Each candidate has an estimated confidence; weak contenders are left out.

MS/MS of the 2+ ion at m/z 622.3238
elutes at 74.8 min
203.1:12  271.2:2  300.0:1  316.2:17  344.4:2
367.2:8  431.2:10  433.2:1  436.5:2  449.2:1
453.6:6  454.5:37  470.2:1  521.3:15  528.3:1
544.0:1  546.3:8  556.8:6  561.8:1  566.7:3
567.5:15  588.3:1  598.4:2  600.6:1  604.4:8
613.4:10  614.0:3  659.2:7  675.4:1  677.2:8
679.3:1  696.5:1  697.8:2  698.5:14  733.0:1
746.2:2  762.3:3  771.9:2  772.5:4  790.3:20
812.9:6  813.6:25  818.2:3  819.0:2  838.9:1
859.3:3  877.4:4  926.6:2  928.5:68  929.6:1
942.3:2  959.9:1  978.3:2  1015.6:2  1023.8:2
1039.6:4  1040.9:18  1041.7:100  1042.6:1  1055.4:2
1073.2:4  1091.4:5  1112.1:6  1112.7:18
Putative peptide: MALDDMISTLK[Label:13C(6)]
Certainty: very strong, 99%
Also possible: -
Mods: a heavy SILAC label on K11 | Mass error: +2.8 ppm | Share of listed intensity explained: 80% | Bond coverage: 10 of 10 | Source protein: T-complex protein 1 subunit gamma (Cct3, P80318) | Residues: 128-138 | Species: Mus musculus | Measured neutral mass: 1242.633 Da | Stretches of unproven order: none
Identified fragments: 203.1 b2 | 316.2 b3 | 367.2 y3 | 431.2 b4 | 454.5 y4 | 521.3 y9++ | 546.3 b5 | 556.8 y10++ | 567.5 y5 | 613.4 precursor-H2O++ | 659.2 b6-H2O | 677.2 b6 | 698.5 y6 | 772.5 b7-H2O | 790.3 b7 | 813.6 y7 | 859.3 b8-H2O | 877.4 b8 | 928.5 y8 | 929.6 y8 isotope | 978.3 b9 | 1023.8 y9-H2O | 1041.7 y9 | 1042.6 y9 isotope | 1091.4 b10 | 1112.7 y10

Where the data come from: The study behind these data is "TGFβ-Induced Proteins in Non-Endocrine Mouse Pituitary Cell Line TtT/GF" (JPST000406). The material is from Mus musculus. The sample: strain: TtT/GF; material: cultured cells; silac mix: vehicle (light) and TGFβ (heavy); fraction: fraction 3. The digesting enzyme was trypsin. The mass spectrometer used for acquisition was LTQ Orbitrap. Fragment masses are of low resolution, good to about 0.5 m/z.